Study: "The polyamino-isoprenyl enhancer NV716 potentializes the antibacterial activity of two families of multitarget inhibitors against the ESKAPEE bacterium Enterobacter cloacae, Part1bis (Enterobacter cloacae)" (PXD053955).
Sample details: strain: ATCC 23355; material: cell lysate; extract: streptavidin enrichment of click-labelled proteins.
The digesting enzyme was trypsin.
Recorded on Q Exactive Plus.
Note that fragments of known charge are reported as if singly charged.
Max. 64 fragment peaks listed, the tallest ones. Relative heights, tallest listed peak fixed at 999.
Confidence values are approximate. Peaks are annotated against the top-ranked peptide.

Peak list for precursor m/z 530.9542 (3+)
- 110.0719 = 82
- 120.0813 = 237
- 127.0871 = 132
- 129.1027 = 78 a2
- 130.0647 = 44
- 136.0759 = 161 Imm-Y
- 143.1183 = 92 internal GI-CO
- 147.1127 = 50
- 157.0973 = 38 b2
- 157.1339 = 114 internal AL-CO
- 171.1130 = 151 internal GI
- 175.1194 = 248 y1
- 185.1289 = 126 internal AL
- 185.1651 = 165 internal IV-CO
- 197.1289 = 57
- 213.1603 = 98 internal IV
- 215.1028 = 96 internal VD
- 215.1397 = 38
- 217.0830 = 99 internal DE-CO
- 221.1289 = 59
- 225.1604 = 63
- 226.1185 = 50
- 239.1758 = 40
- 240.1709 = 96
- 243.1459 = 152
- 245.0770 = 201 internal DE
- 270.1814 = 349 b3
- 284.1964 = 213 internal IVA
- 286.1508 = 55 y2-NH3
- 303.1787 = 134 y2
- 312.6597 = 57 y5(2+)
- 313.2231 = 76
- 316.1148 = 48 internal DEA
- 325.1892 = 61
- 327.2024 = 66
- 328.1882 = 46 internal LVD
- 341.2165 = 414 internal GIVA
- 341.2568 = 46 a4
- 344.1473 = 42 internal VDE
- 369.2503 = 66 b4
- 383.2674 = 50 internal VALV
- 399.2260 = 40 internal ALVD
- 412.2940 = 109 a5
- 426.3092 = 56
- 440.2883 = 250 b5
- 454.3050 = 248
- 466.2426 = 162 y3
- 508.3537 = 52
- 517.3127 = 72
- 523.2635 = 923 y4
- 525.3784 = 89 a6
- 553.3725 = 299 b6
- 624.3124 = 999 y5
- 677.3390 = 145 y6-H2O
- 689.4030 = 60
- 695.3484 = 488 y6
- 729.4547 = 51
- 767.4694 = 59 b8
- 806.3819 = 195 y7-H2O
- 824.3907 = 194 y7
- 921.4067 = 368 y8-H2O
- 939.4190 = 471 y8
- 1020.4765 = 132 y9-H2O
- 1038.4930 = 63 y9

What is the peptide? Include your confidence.
VGIVALVDEATGYQR
Confidence in the match: 0.99

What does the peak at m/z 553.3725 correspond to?
The ion b6 gives the peak at m/z 553.3725; it corresponds to the first 6 residues (VGIVAL), charge 1+.

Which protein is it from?
Bacteriophage Mx8 p63 C-terminal domain-containing protein (HWQ14_15455, A0A7H8UHE4), residues 177 to 191.

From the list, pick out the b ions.
b2, b3, b4, b5, b6 and b8.